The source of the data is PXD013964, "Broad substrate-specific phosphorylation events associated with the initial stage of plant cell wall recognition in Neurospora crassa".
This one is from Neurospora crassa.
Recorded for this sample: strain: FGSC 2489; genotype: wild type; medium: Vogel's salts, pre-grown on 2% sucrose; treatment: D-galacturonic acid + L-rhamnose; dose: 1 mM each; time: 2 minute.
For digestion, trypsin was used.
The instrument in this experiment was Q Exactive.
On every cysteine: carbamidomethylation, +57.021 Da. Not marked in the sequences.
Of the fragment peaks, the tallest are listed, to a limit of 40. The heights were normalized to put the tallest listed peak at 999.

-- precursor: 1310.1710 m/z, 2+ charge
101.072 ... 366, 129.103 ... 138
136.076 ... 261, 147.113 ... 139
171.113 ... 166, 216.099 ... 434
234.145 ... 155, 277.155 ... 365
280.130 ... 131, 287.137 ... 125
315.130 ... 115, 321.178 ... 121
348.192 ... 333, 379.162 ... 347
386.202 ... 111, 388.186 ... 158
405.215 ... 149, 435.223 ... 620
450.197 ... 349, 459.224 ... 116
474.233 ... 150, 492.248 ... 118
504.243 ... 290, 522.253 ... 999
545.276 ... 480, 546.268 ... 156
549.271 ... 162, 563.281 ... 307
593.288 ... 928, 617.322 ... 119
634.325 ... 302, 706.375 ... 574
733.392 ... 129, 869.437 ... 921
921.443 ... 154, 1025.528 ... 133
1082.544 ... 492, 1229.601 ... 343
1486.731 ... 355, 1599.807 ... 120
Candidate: VASQYLAMGVLGSLFGGVYLASGGSSK
Confidence: confident, 99%
Modified residues: none | Monoisotopic mass: 2618.3414 Da | Matched intensity: 83% | From protein: Uncharacterized protein (NCU06588, Q7S8M6) | Organism: Neurospora crassa | Observed mass: 2618.327 Da
Labelled peaks:
101.072 ... 366 <imm. Q>, 129.103 ... 138 <y1-18>
136.076 ... 261 <imm. Y>, 147.113 ... 139 <y1>
171.113 ... 166 <b2>, 216.099 ... 434 <int. SQ>
234.145 ... 155 <y2>, 277.155 ... 365 <int. YL>
280.130 ... 131 <?>, 287.137 ... 125 <int. ASQ>
315.130 ... 115 <?>, 321.178 ... 121 <y3>
348.192 ... 333 <int. YLA>, 379.162 ... 347 <int. SQY>
386.202 ... 111 <b4>, 388.186 ... 158 <?>
405.215 ... 149 <int. QYL>, 435.223 ... 620 <y5>
450.197 ... 349 <int. ASQY>, 459.224 ... 116 <?>
474.233 ... 150 <?>, 492.248 ... 118 <int. SQYL>
504.243 ... 290 <y6-18>, 522.253 ... 999 <y6>
545.276 ... 480 <?>, 546.268 ... 156 <?>
549.271 ... 162 <b5>, 563.281 ... 307 <?>
593.288 ... 928 <y7>, 617.322 ... 119 <?>
634.325 ... 302 <?>, 706.375 ... 574 <y8>
733.392 ... 129 <b7>, 869.437 ... 921 <y9>
921.443 ... 154 <b9>, 1025.528 ... 133 <y11>
1082.544 ... 492 <y12>, 1229.601 ... 343 <y13>
1486.731 ... 355 <y16>, 1599.807 ... 120 <y17>